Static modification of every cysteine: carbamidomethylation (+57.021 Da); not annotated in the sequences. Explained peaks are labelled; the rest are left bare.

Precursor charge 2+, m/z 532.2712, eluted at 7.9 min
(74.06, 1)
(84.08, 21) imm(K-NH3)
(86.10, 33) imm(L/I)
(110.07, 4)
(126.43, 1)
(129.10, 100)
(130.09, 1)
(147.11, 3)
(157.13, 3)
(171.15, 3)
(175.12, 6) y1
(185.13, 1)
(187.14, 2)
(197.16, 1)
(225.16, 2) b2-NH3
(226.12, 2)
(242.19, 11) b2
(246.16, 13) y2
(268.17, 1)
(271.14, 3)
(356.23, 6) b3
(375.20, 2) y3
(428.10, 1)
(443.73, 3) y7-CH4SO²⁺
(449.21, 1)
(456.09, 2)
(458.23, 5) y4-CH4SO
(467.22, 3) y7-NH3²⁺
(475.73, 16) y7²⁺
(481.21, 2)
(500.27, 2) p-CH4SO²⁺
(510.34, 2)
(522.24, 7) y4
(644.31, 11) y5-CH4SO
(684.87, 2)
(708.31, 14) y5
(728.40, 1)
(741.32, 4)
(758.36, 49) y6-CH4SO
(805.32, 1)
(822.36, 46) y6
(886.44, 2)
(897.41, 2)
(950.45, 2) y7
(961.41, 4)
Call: IKNWM[Oxidation]EAR (almost certain, 99%)
Modifications: oxidation on M5 | Formula: C46H74N14O13S | Precursor error: -0.2 ppm | Explained intensity: 62% | Bonds covered: 7 of 7 | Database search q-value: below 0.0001 | Protein: Branched-chain-amino-acid aminotransferase (SMACR_03391, A0A8S8ZV85) | Protein positions: 384-391 | Residues whose order the peaks leave open: none

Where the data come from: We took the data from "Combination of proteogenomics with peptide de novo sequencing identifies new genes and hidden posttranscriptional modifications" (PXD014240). The origin of the sample is Sordaria macrospora. Experimental condition: strain: R19027 (wild type); genotype: wild type; genome: PRJNA391581; material: mycelium; time: 7 days; medium: BMM liquid medium; method: trypsin digestion, pH 8. Protease: trypsin.